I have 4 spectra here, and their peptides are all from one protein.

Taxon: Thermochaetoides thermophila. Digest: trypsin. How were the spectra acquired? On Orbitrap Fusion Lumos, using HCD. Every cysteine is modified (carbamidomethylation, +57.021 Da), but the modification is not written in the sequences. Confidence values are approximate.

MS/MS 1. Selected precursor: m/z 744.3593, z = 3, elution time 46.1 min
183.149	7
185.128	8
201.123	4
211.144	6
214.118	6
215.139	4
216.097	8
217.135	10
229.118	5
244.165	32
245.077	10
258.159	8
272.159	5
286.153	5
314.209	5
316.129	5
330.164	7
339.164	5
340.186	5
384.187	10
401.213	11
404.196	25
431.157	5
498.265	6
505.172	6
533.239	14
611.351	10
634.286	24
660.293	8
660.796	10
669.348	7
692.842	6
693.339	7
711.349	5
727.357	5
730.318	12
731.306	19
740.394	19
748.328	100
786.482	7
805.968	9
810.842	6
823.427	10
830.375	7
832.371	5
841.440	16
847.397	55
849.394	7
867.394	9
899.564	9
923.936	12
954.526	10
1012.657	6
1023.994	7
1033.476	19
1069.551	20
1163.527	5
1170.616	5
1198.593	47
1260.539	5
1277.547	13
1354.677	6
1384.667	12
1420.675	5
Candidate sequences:
- KTGNPLETLDEWVNTECPK (99%)
Matched peaks:
183.149	7 = int. PL-28
185.128	8 = ?
201.123	4 = int. LD-28
211.144	6 = int. PL
214.118	6 = int. VN
215.139	4 = int. TL
216.097	8 = int. NT
217.135	10 = ?
229.118	5 = int. LD
244.165	32 = y2
245.077	10 = int. DE
258.159	8 = int. WV-28
272.159	5 = ?
286.153	5 = int. WV
314.209	5 = ?
316.129	5 = int. EW
330.164	7 = int. TLD
339.164	5 = ?
340.186	5 = int. PLE
384.187	10 = b4-17
401.213	11 = b4
404.196	25 = y3
431.157	5 = int. DEW
498.265	6 = b5
505.172	6 = int. NTEC
533.239	14 = y4
611.351	10 = b6
634.286	24 = y5
660.293	8 = ?
660.796	10 = ?
669.348	7 = int. PLETLD
692.842	6 = b12^2
693.339	7 = b12^2 iso1
711.349	5 = ?
727.357	5 = ?
730.318	12 = y6-18
731.306	19 = y6-17
740.394	19 = b7
748.328	100 = y6
786.482	7 = ?
805.968	9 = ?
810.842	6 = ?
823.427	10 = b8-18
830.375	7 = y7-17
832.371	5 = ?
841.440	16 = b8
847.397	55 = y7
849.394	7 = ?
867.394	9 = ?
899.564	9 = ?
923.936	12 = ?
954.526	10 = b9
1012.657	6 = ?
1023.994	7 = ?
1033.476	19 = y8
1069.551	20 = b10
1163.527	5 = ?
1170.616	5 = ?
1198.593	47 = b11
1260.539	5 = ?
1277.547	13 = y10
1354.677	6 = ?
1384.667	12 = b12
1420.675	5 = ?

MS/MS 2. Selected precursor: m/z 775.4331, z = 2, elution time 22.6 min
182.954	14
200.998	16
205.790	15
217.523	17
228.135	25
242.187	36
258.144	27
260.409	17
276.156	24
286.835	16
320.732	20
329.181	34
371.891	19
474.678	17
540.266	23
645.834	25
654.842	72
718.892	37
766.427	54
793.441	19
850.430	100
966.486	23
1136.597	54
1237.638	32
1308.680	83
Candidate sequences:
- IKATGTKPNVTYEK (99%)
Matched peaks:
182.954	14 = ?
200.998	16 = ?
205.790	15 = ?
217.523	17 = ?
228.135	25 = ?
242.187	36 = b2
258.144	27 = y2-18
260.409	17 = ?
276.156	24 = y2
286.835	16 = ?
320.732	20 = ?
329.181	34 = ?
371.891	19 = ?
474.678	17 = ?
540.266	23 = y4
645.834	25 = y12-18^2
654.842	72 = y12^2
718.892	37 = y13^2
766.427	54 = precursor-18^2
793.441	19 = ?
850.430	100 = y7
966.486	23 = ?
1136.597	54 = y10
1237.638	32 = y11
1308.680	83 = y12

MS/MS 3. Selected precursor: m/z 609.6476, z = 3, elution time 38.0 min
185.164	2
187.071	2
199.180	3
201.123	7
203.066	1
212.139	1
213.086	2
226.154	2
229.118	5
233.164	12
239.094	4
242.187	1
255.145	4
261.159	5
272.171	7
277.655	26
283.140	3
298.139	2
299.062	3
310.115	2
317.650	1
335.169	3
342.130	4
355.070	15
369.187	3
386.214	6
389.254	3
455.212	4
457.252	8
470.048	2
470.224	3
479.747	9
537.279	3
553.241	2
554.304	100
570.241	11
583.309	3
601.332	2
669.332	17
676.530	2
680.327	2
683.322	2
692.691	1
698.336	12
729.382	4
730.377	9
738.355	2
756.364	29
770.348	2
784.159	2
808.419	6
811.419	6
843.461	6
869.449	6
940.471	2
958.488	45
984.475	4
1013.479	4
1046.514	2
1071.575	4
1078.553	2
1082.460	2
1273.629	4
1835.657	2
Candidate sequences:
- FLKPDELDLSDPANPR (99%)
Matched peaks:
185.164	2 = ?
187.071	2 = ?
199.180	3 = ?
201.123	7 = int. LS
203.066	1 = int. SD
212.139	1 = ?
213.086	2 = int. PD
226.154	2 = int. KP
229.118	5 = int. LD
233.164	12 = a2
239.094	4 = ?
242.187	1 = int. LK
255.145	4 = y2-17
261.159	5 = b2
272.171	7 = y2
277.655	26 = y5^2
283.140	3 = int. PAN
298.139	2 = ?
299.062	3 = ?
310.115	2 = ?
317.650	1 = ?
335.169	3 = y6^2
342.130	4 = int. PDE
355.070	15 = ?
369.187	3 = y3-17
386.214	6 = y3
389.254	3 = b3
455.212	4 = int. PDEL
457.252	8 = y4
470.048	2 = ?
470.224	3 = int. KPDE
479.747	9 = b8^2
537.279	3 = y5-17
553.241	2 = ?
554.304	100 = y5
570.241	11 = int. PDELD
583.309	3 = ?
601.332	2 = b5
669.332	17 = y6
676.530	2 = ?
680.327	2 = ?
683.322	2 = int. PDELDL
692.691	1 = ?
698.336	12 = ?
729.382	4 = ?
730.377	9 = b6
738.355	2 = y7-18
756.364	29 = y7
770.348	2 = ?
784.159	2 = ?
808.419	6 = ?
811.419	6 = ?
843.461	6 = b7
869.449	6 = y8
940.471	2 = b8-18
958.488	45 = b8
984.475	4 = y9
1013.479	4 = ?
1046.514	2 = ?
1071.575	4 = b9
1078.553	2 = ?
1082.460	2 = ?
1273.629	4 = b11
1835.657	2 = ?

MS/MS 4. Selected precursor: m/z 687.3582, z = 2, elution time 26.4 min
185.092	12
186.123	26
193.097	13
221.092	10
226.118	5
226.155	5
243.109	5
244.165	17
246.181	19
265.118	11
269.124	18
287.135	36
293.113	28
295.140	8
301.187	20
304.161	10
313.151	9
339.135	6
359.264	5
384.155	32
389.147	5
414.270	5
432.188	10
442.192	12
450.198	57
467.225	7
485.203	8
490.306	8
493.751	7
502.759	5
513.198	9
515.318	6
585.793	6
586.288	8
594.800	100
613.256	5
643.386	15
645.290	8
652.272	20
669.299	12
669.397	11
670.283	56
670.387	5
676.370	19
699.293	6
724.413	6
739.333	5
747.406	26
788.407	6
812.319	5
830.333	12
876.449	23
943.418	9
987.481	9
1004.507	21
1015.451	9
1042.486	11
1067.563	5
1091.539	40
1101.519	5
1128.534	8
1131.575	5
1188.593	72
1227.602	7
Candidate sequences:
- GKPSQEAGEMLVK (99%)
Matched peaks:
185.092	12 = int. PS
186.123	26 = b2
193.097	13 = ?
221.092	10 = ?
226.118	5 = ?
226.155	5 = int. KP
243.109	5 = ?
244.165	17 = ?
246.181	19 = y2
265.118	11 = ?
269.124	18 = ?
287.135	36 = ?
293.113	28 = ?
295.140	8 = int. PSQ-18
301.187	20 = ?
304.161	10 = ?
313.151	9 = int. PSQ
339.135	6 = ?
359.264	5 = y3
384.155	32 = ?
389.147	5 = int. AGEM
414.270	5 = ?
432.188	10 = ?
442.192	12 = int. PSQE
450.198	57 = ?
467.225	7 = ?
485.203	8 = ?
490.306	8 = y4
493.751	7 = y9-18^2
502.759	5 = y9^2
513.198	9 = ?
515.318	6 = ?
585.793	6 = y11-18^2
586.288	8 = y11-17^2
594.800	100 = y11^2
613.256	5 = ?
643.386	15 = ?
645.290	8 = ?
652.272	20 = ?
669.299	12 = ?
669.397	11 = ?
670.283	56 = ?
670.387	5 = ?
676.370	19 = y6
699.293	6 = ?
724.413	6 = ?
739.333	5 = ?
747.406	26 = y7
788.407	6 = ?
812.319	5 = ?
830.333	12 = ?
876.449	23 = y8
943.418	9 = ?
987.481	9 = y9-17
1004.507	21 = y9
1015.451	9 = b10
1042.486	11 = ?
1067.563	5 = ?
1091.539	40 = y10
1101.519	5 = ?
1128.534	8 = b11
1131.575	5 = ?
1188.593	72 = y11
1227.602	7 = b12

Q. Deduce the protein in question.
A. leucine--tRNA ligase (CTHT_0067600, G0SGU5, Chaetomium thermophilum).

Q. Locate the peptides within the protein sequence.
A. GKPSQEAGEMLVK (444-456), KTGNPLETLDEWVNTECPK (520-538), FLKPDELDLSDPANPR (648-663), IKATGTKPNVTYEK (664-677).

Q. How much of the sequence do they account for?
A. They cover 62 of 941 residues (7%).